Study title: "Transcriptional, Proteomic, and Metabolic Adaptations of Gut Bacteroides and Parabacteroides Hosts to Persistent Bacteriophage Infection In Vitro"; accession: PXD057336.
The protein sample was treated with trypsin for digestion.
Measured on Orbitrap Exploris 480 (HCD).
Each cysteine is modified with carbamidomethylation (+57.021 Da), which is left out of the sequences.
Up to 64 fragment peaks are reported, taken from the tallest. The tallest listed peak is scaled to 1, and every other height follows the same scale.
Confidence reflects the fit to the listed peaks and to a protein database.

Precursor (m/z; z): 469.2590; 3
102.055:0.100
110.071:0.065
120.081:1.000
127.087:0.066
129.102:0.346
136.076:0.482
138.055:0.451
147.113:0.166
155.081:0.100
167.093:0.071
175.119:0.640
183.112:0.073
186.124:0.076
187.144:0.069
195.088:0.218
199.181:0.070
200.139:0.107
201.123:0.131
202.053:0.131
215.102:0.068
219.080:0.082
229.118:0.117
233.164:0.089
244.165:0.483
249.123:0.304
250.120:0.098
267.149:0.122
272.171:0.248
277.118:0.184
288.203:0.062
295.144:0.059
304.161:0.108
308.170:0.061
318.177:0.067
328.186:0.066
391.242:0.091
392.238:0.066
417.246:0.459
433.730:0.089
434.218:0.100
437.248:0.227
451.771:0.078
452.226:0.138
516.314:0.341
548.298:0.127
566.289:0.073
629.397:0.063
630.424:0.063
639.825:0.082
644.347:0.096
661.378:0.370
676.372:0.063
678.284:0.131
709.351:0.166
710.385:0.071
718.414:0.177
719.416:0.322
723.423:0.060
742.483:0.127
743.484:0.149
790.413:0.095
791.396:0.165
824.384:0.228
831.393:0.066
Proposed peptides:
- LKDVVN(+0.98)GYVLER	40%
Measured neutral mass: 1404.755 Da
Labelled peaks:
ion	m/z
imm. E	102.055
imm. Y	136.076
y1	175.119
y2	304.161
y3	417.246
y4	516.314
y5-H2O	661.378
b7-NH3	710.385